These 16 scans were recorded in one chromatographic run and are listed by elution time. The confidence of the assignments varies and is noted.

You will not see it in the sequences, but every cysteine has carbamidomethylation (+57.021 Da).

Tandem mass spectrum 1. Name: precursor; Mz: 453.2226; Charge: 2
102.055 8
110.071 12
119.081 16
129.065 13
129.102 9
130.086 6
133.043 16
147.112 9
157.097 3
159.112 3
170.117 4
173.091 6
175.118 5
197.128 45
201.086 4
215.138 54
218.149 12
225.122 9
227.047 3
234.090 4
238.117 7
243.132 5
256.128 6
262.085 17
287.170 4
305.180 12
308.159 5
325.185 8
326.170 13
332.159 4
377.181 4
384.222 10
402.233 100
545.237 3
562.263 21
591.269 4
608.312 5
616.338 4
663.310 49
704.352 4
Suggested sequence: EITCPSAK
Assignment confidence: 98%
Close rivals: none found
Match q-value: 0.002
What each peak is:
102.055 8 a1
110.071 12 none
119.081 16 none
129.065 13 none
129.102 9 y1-H2O
130.086 6 y1-NH3
133.043 16 imm(C(cam))
147.112 9 y1
157.097 3 none
159.112 3 none
170.117 4 none
173.091 6 none
175.118 5 none
197.128 45 none
201.086 4 none
215.138 54 a2
218.149 12 y2
225.122 9 b2-H2O
227.047 3 none
234.090 4 internal TC-CO
238.117 7 internal PSA-H2O
243.132 5 b2
256.128 6 internal PSA
262.085 17 internal TC
287.170 4 y3-H2O
305.180 12 y3
308.159 5 none
325.185 8 none
326.170 13 b3-H2O
332.159 4 y6^2+
377.181 4 none
384.222 10 y4-H2O
402.233 100 y4
545.237 3 y5-NH3
562.263 21 y5
591.269 4 none
608.312 5 none
616.338 4 none
663.310 49 y6
704.352 4 none

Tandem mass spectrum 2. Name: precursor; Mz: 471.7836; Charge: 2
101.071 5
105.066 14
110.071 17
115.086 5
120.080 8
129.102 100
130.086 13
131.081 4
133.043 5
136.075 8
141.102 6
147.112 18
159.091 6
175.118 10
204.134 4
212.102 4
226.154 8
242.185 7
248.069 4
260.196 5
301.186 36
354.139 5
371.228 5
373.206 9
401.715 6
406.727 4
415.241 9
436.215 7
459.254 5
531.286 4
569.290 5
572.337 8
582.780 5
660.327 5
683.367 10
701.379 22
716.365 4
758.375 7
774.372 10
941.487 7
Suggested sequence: LKELGTPGK
Assignment confidence: 98%
Close rivals: none found
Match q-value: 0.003
What each peak is:
101.071 5 none
105.066 14 none
110.071 17 none
115.086 5 none
120.080 8 none
129.102 100 y1-H2O
130.086 13 y1-NH3
131.081 4 none
133.043 5 none
136.075 8 none
141.102 6 none
147.112 18 y1
159.091 6 none
175.118 10 none
204.134 4 y2
212.102 4 none
226.154 8 none
242.185 7 b2
248.069 4 none
260.196 5 none
301.186 36 y3
354.139 5 none
371.228 5 b3
373.206 9 none
401.715 6 none
406.727 4 y8-NH3^2+
415.241 9 y8^2+
436.215 7 none
459.254 5 y5
531.286 4 none
569.290 5 none
572.337 8 y6
582.780 5 none
660.327 5 none
683.367 10 y7-H2O
701.379 22 y7
716.365 4 none
758.375 7 none
774.372 10 none
941.487 7 none

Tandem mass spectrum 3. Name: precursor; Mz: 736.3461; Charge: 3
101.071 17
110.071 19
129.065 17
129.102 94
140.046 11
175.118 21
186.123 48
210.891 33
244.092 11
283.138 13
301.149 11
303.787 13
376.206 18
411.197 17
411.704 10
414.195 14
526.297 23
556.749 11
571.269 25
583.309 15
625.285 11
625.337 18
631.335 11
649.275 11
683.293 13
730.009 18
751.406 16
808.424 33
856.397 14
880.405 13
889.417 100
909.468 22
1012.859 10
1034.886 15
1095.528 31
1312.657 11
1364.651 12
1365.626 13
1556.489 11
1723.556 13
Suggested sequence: unidentified

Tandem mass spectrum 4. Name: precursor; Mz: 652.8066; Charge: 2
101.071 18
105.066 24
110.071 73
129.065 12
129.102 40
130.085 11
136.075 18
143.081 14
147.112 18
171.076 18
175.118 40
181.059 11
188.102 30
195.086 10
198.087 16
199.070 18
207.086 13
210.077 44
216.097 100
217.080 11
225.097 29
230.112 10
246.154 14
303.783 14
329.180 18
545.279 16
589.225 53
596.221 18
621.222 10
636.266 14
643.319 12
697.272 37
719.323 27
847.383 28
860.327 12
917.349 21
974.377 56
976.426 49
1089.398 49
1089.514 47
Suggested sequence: no confident match

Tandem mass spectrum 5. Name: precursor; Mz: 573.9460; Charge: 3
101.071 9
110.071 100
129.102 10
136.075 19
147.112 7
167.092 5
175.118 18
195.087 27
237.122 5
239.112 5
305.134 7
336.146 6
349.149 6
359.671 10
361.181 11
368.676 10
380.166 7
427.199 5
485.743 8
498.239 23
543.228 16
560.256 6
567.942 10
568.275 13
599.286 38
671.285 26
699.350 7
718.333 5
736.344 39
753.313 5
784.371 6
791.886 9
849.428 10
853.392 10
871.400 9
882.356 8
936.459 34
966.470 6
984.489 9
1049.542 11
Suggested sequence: none found

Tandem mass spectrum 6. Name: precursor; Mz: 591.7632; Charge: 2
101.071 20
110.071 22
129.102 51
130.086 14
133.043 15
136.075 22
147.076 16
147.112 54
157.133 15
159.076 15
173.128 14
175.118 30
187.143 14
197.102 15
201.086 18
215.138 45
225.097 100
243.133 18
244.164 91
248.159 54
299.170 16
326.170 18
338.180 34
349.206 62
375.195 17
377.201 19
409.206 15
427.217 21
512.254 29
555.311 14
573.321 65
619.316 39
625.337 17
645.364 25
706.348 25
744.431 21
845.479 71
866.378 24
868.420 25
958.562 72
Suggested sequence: GTGTCSPAEFR
Assignment confidence: 90%
Close rivals: none found
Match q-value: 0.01
What each peak is:
101.071 20 none
110.071 22 none
129.102 51 none
130.086 14 none
133.043 15 imm(C(cam))
136.075 22 none
147.076 16 none
147.112 54 none
157.133 15 none
159.076 15 b2
173.128 14 none
175.118 30 y1
187.143 14 none
197.102 15 none
201.086 18 none
215.138 45 none
225.097 100 none
243.133 18 none
244.164 91 none
248.159 54 none
299.170 16 none
326.170 18 none
338.180 34 none
349.206 62 none
375.195 17 none
377.201 19 none
409.206 15 none
427.217 21 none
512.254 29 none
555.311 14 none
573.321 65 none
619.316 39 y5
625.337 17 none
645.364 25 none
706.348 25 y6
744.431 21 none
845.479 71 none
866.378 24 y7
868.420 25 none
958.562 72 none
Likely also present: SHLTVSQIAAR, charge 2, m/z 591.83; its peaks: b2 225.097, b3 338.180, y6 645.364, y7 744.431, y8 845.479, y9 958.562

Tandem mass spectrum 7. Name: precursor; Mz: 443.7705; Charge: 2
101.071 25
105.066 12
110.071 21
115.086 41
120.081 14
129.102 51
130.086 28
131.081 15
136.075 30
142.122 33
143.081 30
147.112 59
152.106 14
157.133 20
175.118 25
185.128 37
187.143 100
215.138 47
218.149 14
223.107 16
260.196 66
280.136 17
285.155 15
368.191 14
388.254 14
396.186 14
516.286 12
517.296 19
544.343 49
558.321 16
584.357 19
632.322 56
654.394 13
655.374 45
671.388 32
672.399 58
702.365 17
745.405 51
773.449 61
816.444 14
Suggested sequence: LTQGNLLK
Assignment confidence: 90%
Close rivals: none found
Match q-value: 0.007
What each peak is:
101.071 25 imm(Q)
105.066 12 none
110.071 21 none
115.086 41 none
120.081 14 none
129.102 51 y1-H2O
130.086 28 y1-NH3
131.081 15 none
136.075 30 none
142.122 33 none
143.081 30 none
147.112 59 y1
152.106 14 none
157.133 20 none
175.118 25 none
185.128 37 none
187.143 100 a2
215.138 47 b2
218.149 14 none
223.107 16 none
260.196 66 y2
280.136 17 none
285.155 15 internal GNL
368.191 14 none
388.254 14 none
396.186 14 none
516.286 12 none
517.296 19 none
544.343 49 y5
558.321 16 none
584.357 19 none
632.322 56 none
654.394 13 none
655.374 45 y6-NH3
671.388 32 none
672.399 58 y6
702.365 17 none
745.405 51 none
773.449 61 y7
816.444 14 none

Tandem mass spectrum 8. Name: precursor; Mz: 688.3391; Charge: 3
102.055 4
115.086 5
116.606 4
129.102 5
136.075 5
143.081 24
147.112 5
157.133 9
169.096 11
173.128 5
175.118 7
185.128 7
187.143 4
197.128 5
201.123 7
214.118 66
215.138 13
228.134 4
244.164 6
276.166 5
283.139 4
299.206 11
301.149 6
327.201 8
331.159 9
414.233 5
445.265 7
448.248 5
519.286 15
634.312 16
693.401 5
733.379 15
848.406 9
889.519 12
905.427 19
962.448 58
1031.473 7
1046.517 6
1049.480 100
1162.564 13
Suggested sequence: EIENSQNNGSTPVAAHGLPK
Assignment confidence: 80%
Close rivals: none found
What each peak is:
102.055 4 a1
115.086 5 none
116.606 4 none
129.102 5 y1-H2O
136.075 5 none
143.081 24 none
147.112 5 y1
157.133 9 none
169.096 11 none
173.128 5 none
175.118 7 none
185.128 7 none
187.143 4 none
197.128 5 none
201.123 7 none
214.118 66 none
215.138 13 a2
228.134 4 none
244.164 6 y2
276.166 5 y5^2+
283.139 4 none
299.206 11 none
301.149 6 none
327.201 8 none
331.159 9 none
414.233 5 none
445.265 7 y9^2+
448.248 5 none
519.286 15 none
634.312 16 none
693.401 5 y7
733.379 15 none
848.406 9 none
889.519 12 y9
905.427 19 none
962.448 58 none
1031.473 7 none
1046.517 6 none
1049.480 100 none
1162.564 13 none
Likely also present: AAALSGGDVDASVSR, charge 2, m/z 688.34; its peaks: b2 143.081, y1 175.118, b3 214.118, b4 327.201, b5 414.233, y4 448.248, y5 519.286, y6 634.312, y7 733.379, y8 848.406, y9 905.427, y10 962.448, y11 1049.480, y12 1162.564

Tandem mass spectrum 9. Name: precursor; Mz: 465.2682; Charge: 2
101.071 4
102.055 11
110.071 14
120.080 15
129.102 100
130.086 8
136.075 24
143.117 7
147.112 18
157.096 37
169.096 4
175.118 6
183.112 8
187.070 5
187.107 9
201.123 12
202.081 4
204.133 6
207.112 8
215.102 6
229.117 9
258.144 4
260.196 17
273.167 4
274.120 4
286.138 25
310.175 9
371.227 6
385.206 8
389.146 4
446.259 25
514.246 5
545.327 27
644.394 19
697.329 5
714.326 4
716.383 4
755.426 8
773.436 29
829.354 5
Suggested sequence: GVEVVGEIK
Assignment confidence: 95%
Close rivals: none found
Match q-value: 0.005
What each peak is:
101.071 4 none
102.055 11 imm(E)
110.071 14 none
120.080 15 none
129.102 100 a2
130.086 8 y1-NH3
136.075 24 none
143.117 7 none
147.112 18 y1
157.096 37 b2
169.096 4 none
175.118 6 none
183.112 8 none
187.070 5 internal GE
187.107 9 none
201.123 12 internal VE-CO
202.081 4 none
204.133 6 none
207.112 8 none
215.102 6 none
229.117 9 internal VE
258.144 4 a3
260.196 17 y2
273.167 4 y5^2+
274.120 4 none
286.138 25 b3
310.175 9 none
371.227 6 y3-H2O
385.206 8 b4
389.146 4 none
446.259 25 y4
514.246 5 none
545.327 27 y5
644.394 19 y6
697.329 5 none
714.326 4 none
716.383 4 none
755.426 8 y7-H2O
773.436 29 y7
829.354 5 none

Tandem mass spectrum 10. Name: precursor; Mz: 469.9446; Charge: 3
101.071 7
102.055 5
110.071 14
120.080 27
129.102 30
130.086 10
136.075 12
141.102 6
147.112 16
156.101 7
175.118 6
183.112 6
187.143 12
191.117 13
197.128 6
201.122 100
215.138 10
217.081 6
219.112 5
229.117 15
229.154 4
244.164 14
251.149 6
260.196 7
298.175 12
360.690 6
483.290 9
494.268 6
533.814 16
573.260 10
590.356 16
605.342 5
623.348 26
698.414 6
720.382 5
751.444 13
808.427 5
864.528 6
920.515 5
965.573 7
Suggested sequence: DILTTIKPEHIK
Assignment confidence: 99%
Close rivals: none found
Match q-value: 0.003
What each peak is:
101.071 7 none
102.055 5 imm(E)
110.071 14 imm(H)
120.080 27 none
129.102 30 y1-H2O
130.086 10 y1-NH3
136.075 12 none
141.102 6 none
147.112 16 y1
156.101 7 none
175.118 6 none
183.112 6 none
187.143 12 internal LT-CO
191.117 13 none
197.128 6 internal LT-H2O
201.122 100 a2
215.138 10 internal LT
217.081 6 none
219.112 5 none
229.117 15 b2
229.154 4 none
244.164 14 none
251.149 6 internal HI
260.196 7 y2
298.175 12 none
360.690 6 none
483.290 9 y8^2+
494.268 6 none
533.814 16 y9^2+
573.260 10 none
590.356 16 y10^2+
605.342 5 y5-H2O
623.348 26 y5
698.414 6 none
720.382 5 none
751.444 13 y6
808.427 5 none
864.528 6 y7
920.515 5 none
965.573 7 y8

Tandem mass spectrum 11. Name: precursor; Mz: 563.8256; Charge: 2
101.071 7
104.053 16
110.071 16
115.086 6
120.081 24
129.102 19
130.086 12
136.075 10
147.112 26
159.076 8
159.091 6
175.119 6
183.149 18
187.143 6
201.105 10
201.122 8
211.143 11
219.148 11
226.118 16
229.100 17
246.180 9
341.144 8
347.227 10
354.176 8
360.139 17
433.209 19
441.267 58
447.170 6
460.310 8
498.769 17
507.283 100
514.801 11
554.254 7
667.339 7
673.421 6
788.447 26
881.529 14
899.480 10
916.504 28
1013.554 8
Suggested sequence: no reliable match

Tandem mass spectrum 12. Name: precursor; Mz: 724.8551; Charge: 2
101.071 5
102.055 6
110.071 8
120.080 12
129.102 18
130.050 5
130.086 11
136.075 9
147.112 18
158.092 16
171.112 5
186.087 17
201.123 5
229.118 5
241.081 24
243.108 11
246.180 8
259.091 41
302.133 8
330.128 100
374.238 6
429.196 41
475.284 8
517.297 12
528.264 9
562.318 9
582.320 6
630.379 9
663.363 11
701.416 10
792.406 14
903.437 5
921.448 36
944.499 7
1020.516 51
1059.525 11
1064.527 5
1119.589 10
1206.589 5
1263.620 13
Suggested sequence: NAGFDNEALGAEIK
Assignment confidence: 99%
Close rivals: none found
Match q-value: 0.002
What each peak is:
101.071 5 none
102.055 6 imm(E)
110.071 8 none
120.080 12 imm(F)
129.102 18 y1-H2O
130.050 5 none
130.086 11 y1-NH3
136.075 9 none
147.112 18 y1
158.092 16 a2
171.112 5 none
186.087 17 b2
201.123 5 none
229.118 5 none
241.081 24 none
243.108 11 b3
246.180 8 none
259.091 41 none
302.133 8 none
330.128 100 none
374.238 6 none
429.196 41 none
475.284 8 none
517.297 12 y5
528.264 9 none
562.318 9 none
582.320 6 none
630.379 9 y6
663.363 11 none
701.416 10 y7
792.406 14 none
903.437 5 none
921.448 36 none
944.499 7 y9
1020.516 51 none
1059.525 11 y10
1064.527 5 none
1119.589 10 none
1206.589 5 y11
1263.620 13 y12

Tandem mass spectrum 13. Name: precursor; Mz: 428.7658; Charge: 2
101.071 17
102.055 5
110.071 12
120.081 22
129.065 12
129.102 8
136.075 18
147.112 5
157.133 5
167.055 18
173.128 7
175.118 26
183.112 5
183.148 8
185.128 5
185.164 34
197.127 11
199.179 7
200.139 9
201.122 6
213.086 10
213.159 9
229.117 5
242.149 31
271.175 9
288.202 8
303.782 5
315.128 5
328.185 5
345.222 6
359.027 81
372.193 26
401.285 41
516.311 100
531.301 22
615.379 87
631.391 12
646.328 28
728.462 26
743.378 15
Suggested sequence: GALVDILR
Assignment confidence: 98%
Close rivals: none found
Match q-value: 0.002
What each peak is:
101.071 17 a2
102.055 5 none
110.071 12 none
120.081 22 none
129.065 12 b2
129.102 8 none
136.075 18 none
147.112 5 none
157.133 5 internal AL-CO
167.055 18 none
173.128 7 none
175.118 26 y1
183.112 5 none
183.148 8 none
185.128 5 internal AL
185.164 34 internal LV-CO
197.127 11 none
199.179 7 none
200.139 9 none
201.122 6 internal DI-CO
213.086 10 none
213.159 9 internal LV
229.117 5 internal DI
242.149 31 b3
271.175 9 y2-NH3
288.202 8 y2
303.782 5 none
315.128 5 none
328.185 5 internal LVD
345.222 6 none
359.027 81 none
372.193 26 none
401.285 41 y3
516.311 100 y4
531.301 22 none
615.379 87 y5
631.391 12 none
646.328 28 none
728.462 26 y6
743.378 15 none

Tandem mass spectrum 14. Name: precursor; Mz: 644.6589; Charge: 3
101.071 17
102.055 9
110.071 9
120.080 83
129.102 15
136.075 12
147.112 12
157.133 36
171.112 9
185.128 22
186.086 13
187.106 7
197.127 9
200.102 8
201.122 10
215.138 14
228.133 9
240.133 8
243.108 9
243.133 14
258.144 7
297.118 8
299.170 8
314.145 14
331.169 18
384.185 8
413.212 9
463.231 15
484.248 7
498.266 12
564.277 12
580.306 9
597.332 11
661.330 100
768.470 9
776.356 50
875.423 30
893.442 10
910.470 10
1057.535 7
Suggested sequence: QQGIQISSQCIWDLQK
Assignment confidence: 35%
Close rivals: none found
What each peak is:
101.071 17 a1
102.055 9 none
110.071 9 none
120.080 83 none
129.102 15 y1-H2O
136.075 12 none
147.112 12 y1
157.133 36 none
171.112 9 none
185.128 22 none
186.086 13 none
187.106 7 none
197.127 9 none
200.102 8 none
201.122 10 none
215.138 14 none
228.133 9 none
240.133 8 none
243.108 9 none
243.133 14 none
258.144 7 y2-NH3
297.118 8 b3-NH3
299.170 8 none
314.145 14 b3
331.169 18 none
384.185 8 none
413.212 9 none
463.231 15 none
484.248 7 none
498.266 12 none
564.277 12 none
580.306 9 none
597.332 11 none
661.330 100 none
768.470 9 none
776.356 50 none
875.423 30 none
893.442 10 y15-H2O^2+
910.470 10 none
1057.535 7 none

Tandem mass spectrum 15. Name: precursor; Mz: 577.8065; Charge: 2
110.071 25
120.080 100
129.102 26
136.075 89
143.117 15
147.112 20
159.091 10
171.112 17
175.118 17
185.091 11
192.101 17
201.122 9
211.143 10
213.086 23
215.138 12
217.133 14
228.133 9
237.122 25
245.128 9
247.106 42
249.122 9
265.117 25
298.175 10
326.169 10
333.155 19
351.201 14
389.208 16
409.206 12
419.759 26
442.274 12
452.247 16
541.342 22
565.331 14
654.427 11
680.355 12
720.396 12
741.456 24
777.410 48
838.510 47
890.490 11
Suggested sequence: no reliable match

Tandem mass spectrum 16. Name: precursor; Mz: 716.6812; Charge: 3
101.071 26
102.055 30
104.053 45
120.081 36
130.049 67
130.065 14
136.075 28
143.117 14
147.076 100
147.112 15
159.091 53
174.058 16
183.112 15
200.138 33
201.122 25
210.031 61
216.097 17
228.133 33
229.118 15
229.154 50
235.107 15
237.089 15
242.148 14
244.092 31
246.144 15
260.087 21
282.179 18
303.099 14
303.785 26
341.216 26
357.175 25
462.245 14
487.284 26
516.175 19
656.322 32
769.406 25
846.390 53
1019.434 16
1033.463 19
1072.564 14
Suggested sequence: unidentified

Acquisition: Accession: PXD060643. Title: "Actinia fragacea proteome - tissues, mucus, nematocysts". This sample is of Actinia fragacea origin. Recorded for this sample: extract: SDT buffer protein extract, trypsin digest. Proteins were digested with trypsin. Mass spectrometer: Q Exactive HF. Fragmentation method: HCD.